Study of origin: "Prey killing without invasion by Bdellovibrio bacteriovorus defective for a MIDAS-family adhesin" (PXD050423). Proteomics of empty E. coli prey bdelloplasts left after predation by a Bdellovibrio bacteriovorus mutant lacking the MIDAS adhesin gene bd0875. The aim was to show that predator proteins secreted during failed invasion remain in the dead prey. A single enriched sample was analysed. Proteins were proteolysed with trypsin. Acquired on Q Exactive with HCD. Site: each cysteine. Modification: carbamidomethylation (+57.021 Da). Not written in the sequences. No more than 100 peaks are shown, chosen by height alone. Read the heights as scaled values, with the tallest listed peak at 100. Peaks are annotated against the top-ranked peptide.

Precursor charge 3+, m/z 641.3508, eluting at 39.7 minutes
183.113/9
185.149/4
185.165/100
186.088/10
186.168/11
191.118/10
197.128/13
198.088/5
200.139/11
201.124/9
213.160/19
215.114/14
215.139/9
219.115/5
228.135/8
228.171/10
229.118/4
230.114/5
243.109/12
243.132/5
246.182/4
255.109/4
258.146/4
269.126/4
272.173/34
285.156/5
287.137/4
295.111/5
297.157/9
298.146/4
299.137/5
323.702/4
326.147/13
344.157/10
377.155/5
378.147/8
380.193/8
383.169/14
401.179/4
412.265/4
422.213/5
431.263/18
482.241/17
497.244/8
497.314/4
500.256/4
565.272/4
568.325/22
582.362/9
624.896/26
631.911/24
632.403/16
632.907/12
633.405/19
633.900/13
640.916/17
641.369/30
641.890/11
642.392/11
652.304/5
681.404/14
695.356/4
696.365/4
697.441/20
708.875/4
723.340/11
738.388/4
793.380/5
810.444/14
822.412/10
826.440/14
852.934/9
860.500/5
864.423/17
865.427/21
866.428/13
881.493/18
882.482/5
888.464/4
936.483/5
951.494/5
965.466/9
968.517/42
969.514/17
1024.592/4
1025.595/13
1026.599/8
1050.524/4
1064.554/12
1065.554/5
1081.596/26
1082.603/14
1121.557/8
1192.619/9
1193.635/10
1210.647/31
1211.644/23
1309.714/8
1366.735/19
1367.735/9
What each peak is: 246.182: y2, 431.263: y4, 568.325: y5, 681.404: y6, 810.444: y7, 881.493: y8, 968.517: y9, 1081.596: y10, 1210.647: y11, 1309.714: y12, 1366.735: y13, 213.160: b2, 888.464: b19^2+, 228.171: y2-H2O, 951.494: y9-NH3, 1192.619: y11-H2O, 1193.635: y11-NH3, 185.165: a2, 186.088: internal GGA, 230.114: internal GAT, 243.109: internal GGGA, 258.146: internal TGV, 285.156: internal NAV, 287.137: internal GGAT, 380.193: internal ELH, 422.213: internal HNAV, 186.168: a2 13C, 969.514: y9 13C, 1082.603: y10 13C, 1211.644: y11 13C, 1367.735: y13 13C
Proposed sequence: IVGGGATGVELSAELHNAVK [confident]
Calculated mass: 1921.0269 Da
Precursor error: +1.9 ppm
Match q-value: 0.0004
Observed mass: 1921.031 Da
Peptide ends: one end was not made by the enzyme
Stretches of unproven order: I1-V2, G3-T7, N17-A18